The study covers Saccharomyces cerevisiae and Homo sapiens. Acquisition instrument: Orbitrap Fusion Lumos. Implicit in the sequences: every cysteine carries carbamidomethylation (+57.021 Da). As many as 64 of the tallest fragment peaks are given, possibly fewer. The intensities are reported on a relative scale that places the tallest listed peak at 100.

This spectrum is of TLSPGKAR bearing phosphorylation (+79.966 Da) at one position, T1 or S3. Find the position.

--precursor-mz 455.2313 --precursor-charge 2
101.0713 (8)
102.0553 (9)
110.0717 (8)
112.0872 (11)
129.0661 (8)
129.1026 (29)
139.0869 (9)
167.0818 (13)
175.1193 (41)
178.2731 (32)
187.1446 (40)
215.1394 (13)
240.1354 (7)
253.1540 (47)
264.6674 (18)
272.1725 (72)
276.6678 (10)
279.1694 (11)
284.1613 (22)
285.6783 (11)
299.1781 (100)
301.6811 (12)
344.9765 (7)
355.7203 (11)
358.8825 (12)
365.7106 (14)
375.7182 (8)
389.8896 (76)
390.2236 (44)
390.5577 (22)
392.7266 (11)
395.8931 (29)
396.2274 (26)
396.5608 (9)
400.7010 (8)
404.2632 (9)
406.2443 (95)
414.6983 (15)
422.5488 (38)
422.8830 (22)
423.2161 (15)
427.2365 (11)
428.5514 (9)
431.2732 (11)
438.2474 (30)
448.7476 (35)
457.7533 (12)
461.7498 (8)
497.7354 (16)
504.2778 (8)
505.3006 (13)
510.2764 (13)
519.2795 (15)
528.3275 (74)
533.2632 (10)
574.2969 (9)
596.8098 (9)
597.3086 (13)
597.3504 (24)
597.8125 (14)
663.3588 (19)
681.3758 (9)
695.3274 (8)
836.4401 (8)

S3 fits b(2)+ at 215.1394 and y(6)+ at 695.3274; the alternative, T1, fails to. Assigned site S3: TLS(+79.97)PGKAR.

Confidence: 99%
Fragment annotation:
mz,ion
175.1193,y(1)+
431.2732,y(4)+
528.3275,y(5)+
264.6674,y(5)++
695.3274,y(6)+
215.1394,b(2)+
597.3504,y(6)-H3PO4+
299.1781,y(6)-H3PO4++
355.7203,y(7)-H3PO4++
284.1613,b(3)-H3PO4+
187.1446,a(2)+
406.2443,precursor-H3PO4++
112.0872,imm. R-NH3